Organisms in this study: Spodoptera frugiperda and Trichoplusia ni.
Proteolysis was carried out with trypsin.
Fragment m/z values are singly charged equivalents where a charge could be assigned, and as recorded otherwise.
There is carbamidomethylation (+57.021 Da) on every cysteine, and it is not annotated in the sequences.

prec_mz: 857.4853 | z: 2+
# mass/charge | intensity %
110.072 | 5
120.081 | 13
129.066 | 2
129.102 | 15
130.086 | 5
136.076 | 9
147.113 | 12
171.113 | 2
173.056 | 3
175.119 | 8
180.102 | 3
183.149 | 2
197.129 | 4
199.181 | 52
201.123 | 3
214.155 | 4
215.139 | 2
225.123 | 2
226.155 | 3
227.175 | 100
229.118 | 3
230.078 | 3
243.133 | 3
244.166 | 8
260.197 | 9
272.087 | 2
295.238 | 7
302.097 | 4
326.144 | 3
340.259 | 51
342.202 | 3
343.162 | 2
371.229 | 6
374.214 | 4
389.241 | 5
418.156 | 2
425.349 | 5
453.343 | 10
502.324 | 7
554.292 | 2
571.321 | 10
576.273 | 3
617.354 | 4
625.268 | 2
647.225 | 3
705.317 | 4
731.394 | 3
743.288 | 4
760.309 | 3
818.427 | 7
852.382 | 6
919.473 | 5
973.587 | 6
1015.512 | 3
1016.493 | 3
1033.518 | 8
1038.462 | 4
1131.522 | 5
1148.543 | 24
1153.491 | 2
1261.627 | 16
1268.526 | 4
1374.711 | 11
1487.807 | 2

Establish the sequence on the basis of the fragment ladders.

The precursor at m/z 857.4853, charge 2+, has a neutral mass of 1712.956 Da.

y series, reading in from the C-terminus, initial value water plus a proton (19.018):
y1 147.113: +128.095 = K
y2 260.197: +113.084 = L/I
y3 389.241: +129.044 = E
y4 502.324: +113.083 = L/I
y5 617.354: +115.030 = D
y6 731.394: +114.040 = N
y7 818.427: +87.033 = S
y8 919.473: +101.046 = T
y9 1033.518: +114.045 = N
y10 1148.543: +115.025 = D
y11 1261.627: +113.084 = L/I
y12 1374.711: +113.084 = L/I
y13 1487.807: +113.096 = L/I
Remainder from the last y ion to MH+: 226.16 = a gap consistent with L/I + L/I

b ions read from the N-terminal end; the starting point is a proton (1.007):
b2 227.175: +226.168 = a gap consistent with L/I + L/I
b3 340.259: +113.084 = L/I
b4 453.343: +113.084 = L/I

These singly charged ions give only part of the sequence: {226.168}LLLDNTSNDLELK. Any L could be I.

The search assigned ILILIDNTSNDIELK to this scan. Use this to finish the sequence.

IL weighs 226.168, for the gap of 226.168.
Peptide mass: 1712.956 Da (calculated).

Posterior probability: 99%
Fragment assignments: y1-H2O (129.102), y1-NH3 (130.086), y1 (147.113), a2 (199.181), ID-CO internal (201.123), IE-CO internal (215.139), IE-H2O internal (225.123), b2 (227.175), ID internal (229.118), DN internal (230.078), IE internal (243.133), y2 (260.197), b3 (340.259), LID internal (342.202), IDN internal (343.162), y3-H2O (371.229), y3 (389.241), DNTS internal (418.156), a4 (425.349), b4 (453.343), y4 (502.324), y5 (617.354), y6 (731.394), y7 (818.427), y8 (919.473), y9-H2O (1015.512), y9-NH3 (1016.493), y9 (1033.518), y10-NH3 (1131.522), y10 (1148.543), y11 (1261.627), y12 (1374.711), y13 (1487.807)